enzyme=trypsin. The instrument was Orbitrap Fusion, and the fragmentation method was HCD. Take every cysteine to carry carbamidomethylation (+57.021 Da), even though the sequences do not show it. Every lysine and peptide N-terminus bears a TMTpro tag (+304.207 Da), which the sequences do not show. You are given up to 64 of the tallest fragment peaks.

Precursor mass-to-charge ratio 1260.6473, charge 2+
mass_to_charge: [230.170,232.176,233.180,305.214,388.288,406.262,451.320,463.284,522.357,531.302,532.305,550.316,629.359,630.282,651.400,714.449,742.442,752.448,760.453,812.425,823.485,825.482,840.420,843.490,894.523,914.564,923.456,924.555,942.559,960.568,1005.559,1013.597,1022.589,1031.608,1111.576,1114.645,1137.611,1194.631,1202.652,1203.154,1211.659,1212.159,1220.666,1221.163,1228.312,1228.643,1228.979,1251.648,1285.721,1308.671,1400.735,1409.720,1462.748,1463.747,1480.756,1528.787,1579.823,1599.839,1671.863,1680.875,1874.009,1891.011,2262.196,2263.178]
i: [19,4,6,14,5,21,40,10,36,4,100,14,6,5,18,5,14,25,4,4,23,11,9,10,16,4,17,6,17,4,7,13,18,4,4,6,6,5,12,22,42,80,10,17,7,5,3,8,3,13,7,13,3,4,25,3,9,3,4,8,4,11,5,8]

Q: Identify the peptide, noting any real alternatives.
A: TGS[+79.9663]PLTVATGNDQAATEAK 0.99

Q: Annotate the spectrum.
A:
- tag ion, 305.214
- b1, 406.262
- y1, 451.320
- b2, 463.284
- y2, 522.357
- b3-98, 532.305
- b4-98, 629.359
- b3, 630.282
- y3, 651.400
- b5-98, 742.442
- y4, 752.448
- a5, 812.425
- y5, 823.485
- b5, 840.420
- b6-98, 843.490
- y6, 894.523
- b6-18, 923.456
- b7-98, 942.559
- y7-17, 1005.559
- b8-98, 1013.597
- y7, 1022.589
- b8, 1111.576
- b9-98, 1114.645
- y8, 1137.611
- prec-98^2+, 1211.659
- prec-98^2+ M+1, 1212.159
- y9, 1251.648
- y10, 1308.671
- b12-98, 1400.735
- y11, 1409.720
- y12-18, 1462.748
- y12-18 M+1, 1463.747
- y12, 1480.756
- b13-98, 1528.787
- y13, 1579.823
- b14-98, 1599.839
- y14, 1680.875
- y16, 1891.011

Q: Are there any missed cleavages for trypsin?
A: No, none.

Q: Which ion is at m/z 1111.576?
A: The peak at m/z 1111.576 is assigned to b8, which represents the first 8 residues (TGSPLTVA), charge 1+.